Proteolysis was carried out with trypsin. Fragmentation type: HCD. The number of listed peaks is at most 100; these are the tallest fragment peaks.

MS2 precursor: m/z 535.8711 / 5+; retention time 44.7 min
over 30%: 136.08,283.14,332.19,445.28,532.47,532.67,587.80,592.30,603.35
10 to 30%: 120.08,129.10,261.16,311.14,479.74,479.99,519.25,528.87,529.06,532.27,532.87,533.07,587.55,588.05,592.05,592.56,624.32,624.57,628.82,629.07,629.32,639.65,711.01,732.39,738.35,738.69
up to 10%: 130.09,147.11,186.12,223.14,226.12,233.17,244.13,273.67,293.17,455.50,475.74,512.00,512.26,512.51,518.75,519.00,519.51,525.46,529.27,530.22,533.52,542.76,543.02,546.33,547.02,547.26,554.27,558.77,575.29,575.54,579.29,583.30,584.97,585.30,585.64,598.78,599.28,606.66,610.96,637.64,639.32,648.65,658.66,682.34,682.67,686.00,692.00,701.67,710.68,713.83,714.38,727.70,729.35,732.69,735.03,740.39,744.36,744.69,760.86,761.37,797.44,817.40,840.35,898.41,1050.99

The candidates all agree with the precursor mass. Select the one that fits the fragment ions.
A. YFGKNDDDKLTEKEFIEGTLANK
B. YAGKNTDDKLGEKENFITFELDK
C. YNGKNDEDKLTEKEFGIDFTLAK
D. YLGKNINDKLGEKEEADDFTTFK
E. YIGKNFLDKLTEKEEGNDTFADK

A = YFGKNDDDKLTEKEFIEGTLANK.

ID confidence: 0.99
Explained peaks: 120.08 immonium F; 129.10 y1-H2O; 130.09 y1-NH3; 136.08 immonium Y; 147.11 y1; 186.12 int GK; 223.14 y4 2+; 244.13 y2-NH3; 261.16 y2; 273.67 y5 2+; 283.14 a2; 293.17 y6-H2O 2+; 311.14 b2; 332.19 y3; 445.28 y4; 532.27 p-H2O 5+; 532.47 p-NH3 5+; 532.67 p-NH3 5+ isotope; 532.87 p-NH3 5+ 2nd isotope; 533.07 p-NH3 5+ 3rd isotope; 546.33 y5; 598.78 b10 2+; 599.28 b10 2+ isotope; 603.35 y6; 610.96 b15 3+; 648.65 b16 3+; 710.68 b18 3+; 711.01 b18 3+ isotope; 713.83 b12 2+; 714.38 y7-H2O; 732.39 y7; 740.39 y13 2+; 744.36 b19 3+; 744.69 b19 3+ isotope; 840.35 b7